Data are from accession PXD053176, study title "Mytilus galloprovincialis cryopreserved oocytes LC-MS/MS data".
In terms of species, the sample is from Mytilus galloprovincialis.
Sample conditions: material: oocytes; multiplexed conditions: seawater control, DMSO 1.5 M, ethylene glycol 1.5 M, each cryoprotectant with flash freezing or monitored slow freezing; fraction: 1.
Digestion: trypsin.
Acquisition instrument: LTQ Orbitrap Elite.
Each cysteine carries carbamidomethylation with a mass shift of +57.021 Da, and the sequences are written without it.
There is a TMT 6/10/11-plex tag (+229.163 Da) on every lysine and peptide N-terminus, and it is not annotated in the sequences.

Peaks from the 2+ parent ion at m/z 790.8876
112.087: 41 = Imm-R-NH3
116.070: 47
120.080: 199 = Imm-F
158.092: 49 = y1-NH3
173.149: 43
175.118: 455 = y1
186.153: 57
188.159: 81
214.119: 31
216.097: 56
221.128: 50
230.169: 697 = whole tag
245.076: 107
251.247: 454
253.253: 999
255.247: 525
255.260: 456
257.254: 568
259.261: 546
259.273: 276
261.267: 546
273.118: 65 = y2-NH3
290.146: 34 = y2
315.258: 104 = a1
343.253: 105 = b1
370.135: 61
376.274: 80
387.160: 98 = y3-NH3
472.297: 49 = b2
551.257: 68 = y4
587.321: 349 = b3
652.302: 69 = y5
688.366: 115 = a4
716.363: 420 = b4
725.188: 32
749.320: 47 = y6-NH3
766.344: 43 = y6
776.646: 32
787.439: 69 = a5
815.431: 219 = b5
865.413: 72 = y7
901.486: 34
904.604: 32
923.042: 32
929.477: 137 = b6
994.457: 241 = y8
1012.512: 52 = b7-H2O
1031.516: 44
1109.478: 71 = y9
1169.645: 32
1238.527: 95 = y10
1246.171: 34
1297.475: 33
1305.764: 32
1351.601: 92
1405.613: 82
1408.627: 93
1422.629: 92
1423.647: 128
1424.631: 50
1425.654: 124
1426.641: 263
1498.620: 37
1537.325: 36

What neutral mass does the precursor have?
Evaluating 2 × (m/z − 1.00728) gives 1579.761 Da.

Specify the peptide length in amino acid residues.
It has 11 residues.

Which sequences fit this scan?
LEDEVNTFNDR
ID confidence: 0.99
Alternatives: n/a

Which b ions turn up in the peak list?
b1, b2, b3, b4, b5 and b6.

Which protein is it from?
Septin (MGAL_10B044968, A0A8B6BFN0), residues 394 to 404.

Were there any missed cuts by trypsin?
Zero missed sites.

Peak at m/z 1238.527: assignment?
m/z: 1238.527 | Ion: y10 | Description: the last 10 residues (EDEVNTFNDR), charge 1+